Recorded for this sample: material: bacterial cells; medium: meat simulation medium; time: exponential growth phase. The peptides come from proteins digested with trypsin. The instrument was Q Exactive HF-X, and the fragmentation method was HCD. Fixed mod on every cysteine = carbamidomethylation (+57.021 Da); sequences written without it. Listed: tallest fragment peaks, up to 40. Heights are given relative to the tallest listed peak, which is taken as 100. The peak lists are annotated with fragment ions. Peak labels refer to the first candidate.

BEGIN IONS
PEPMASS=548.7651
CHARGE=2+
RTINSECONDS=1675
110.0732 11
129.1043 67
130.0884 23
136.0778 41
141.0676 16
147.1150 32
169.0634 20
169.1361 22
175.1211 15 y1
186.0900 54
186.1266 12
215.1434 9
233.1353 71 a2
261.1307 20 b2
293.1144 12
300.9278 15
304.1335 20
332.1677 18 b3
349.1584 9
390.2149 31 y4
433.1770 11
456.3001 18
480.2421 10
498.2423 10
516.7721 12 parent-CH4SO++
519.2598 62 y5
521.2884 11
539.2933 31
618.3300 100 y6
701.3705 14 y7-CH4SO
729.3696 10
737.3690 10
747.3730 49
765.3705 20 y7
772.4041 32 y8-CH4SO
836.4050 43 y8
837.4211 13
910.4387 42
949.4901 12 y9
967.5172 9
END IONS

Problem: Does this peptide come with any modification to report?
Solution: Yes. What should be reported: oxidation on M1 and oxidation on M4.

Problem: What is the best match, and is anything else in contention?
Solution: M[+15.9949]IAM[+15.9949]VEGSAR [90%]